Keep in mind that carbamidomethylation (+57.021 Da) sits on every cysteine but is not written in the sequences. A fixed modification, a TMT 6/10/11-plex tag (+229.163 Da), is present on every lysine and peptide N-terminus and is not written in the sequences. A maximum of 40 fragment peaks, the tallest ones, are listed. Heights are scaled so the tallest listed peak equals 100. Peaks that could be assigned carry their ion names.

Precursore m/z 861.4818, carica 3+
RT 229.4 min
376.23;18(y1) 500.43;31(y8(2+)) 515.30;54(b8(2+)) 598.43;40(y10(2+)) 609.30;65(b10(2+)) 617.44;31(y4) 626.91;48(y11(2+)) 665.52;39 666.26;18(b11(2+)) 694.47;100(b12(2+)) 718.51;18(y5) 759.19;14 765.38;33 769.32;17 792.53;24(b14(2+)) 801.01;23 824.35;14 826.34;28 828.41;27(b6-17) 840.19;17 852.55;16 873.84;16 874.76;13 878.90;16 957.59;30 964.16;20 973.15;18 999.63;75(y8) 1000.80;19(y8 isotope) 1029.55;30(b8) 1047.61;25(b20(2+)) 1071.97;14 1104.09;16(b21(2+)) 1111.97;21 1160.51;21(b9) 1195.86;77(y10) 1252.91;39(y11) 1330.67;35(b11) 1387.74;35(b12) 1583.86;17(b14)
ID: VSGCDPAIMGIGPVPAITGALK (90%)
Modifications: only the fixed ones; Error: -5.5 ppm; Explained intensity: 71%; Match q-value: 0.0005; From protein: 3-ketoacyl-CoA thiolase, mitochondrial (Acaa2, P13437); Precursor neutral mass: 2581.424 Da; Residues whose order the peaks leave open: V1-I8, P13-V14, P15-I17, G19-A20

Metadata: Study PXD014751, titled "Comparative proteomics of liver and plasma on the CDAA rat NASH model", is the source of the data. Species of origin: Rattus norvegicus. Experimental condition: strain: Han Wistar (RjHan:WI); time: 12 weeks on diet; diet: CDAA and CSAA animals mixed in one TMT plex. Proteins were proteolysed with trypsin. Instrument = Orbitrap Fusion Lumos; fragmentation = CID. Fragment tolerance: 0.5 m/z.